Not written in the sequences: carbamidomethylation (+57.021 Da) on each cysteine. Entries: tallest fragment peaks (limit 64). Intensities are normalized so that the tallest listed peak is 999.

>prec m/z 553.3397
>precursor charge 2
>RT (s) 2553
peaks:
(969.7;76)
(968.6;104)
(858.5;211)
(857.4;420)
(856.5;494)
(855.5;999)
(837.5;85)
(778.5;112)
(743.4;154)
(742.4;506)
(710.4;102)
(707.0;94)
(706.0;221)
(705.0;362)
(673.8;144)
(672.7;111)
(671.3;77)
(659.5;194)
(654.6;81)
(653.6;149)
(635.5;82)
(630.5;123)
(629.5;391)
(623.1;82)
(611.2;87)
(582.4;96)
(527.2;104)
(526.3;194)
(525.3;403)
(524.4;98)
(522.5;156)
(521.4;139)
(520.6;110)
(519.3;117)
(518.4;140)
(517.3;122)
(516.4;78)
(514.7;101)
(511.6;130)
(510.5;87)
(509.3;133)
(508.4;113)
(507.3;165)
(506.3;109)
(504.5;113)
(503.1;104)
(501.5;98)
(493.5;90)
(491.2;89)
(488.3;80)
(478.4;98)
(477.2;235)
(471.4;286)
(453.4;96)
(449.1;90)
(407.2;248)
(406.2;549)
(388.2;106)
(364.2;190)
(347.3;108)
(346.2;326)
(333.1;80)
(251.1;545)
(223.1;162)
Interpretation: HLLIGTPGIGK (0.99)
Mods: none
Calculated mass: 1104.6655 Da
Precursor error: -0.6 ppm
Intensity explained: 41%
Bond coverage: 5 of 10
Precursor neutral mass: 1104.665 Da
Stretches of unproven order: G5-T6, P7-K11
Interpreted peaks: {"y5": 471.4, "y7": 629.5, "y8": 742.4, "y9": 855.5, "y10": 968.6, "b2": 251.1, "b3": 364.2, "b4": 477.2, "y9-H2O": 837.5, "b3-H2O": 346.2, "b5-H2O": 516.4, "a2": 223.1, "b4 isotope": 478.4, "y7 isotope": 630.5, "y8 isotope": 743.4, "y9 isotope": 856.5, "y10 isotope": 969.7}

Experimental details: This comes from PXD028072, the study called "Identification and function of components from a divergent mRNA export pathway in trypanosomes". Organism: Trypanosoma cruzi Dm28c. The sample: strain: Dm28c; treatment: pull-down bait TcSub2. Protein cleavage by trypsin. The instrument in this experiment was LTQ Orbitrap XL ETD. Fragment m/z values are accurate only to about 0.5.